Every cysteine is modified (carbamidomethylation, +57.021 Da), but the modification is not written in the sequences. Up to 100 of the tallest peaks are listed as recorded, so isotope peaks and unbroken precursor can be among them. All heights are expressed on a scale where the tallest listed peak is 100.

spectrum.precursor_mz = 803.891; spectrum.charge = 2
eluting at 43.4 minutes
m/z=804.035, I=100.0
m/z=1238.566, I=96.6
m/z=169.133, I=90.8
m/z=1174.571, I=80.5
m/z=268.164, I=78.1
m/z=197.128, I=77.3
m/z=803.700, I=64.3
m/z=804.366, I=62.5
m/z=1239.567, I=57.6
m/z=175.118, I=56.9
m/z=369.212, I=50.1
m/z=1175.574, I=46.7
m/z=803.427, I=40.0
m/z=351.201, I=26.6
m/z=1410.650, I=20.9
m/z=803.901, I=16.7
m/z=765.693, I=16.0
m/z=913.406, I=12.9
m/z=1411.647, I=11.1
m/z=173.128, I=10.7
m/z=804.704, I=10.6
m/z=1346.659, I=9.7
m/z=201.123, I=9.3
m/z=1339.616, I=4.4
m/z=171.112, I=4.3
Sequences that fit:
1. PVATPEVYAQ[Deamidated]M[Oxidation]LDR (confidence 0.45)
2. PVATPEVYAQ[Deamidated]M[Oxidation]IDR (confidence 0.45)
Observed mass: 1605.767 Da
Explained peaks, assuming the first: 169.13 a2 | 171.11 internal VA | 175.12 y1 | 197.13 b2 | 268.16 b3 | 351.20 b4-H2O | 369.21 b4 | 913.41 y7 | 1174.57 y10-CH4SO | 1175.57 y10-CH4SO isotope | 1238.57 y10 | 1239.57 y10 isotope | 1339.62 y11 | 1346.66 y12-CH4SO | 1410.65 y12 | 1411.65 y12 isotope

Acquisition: Digestion of the proteins employed trypsin. Instrument: Q Exactive HF.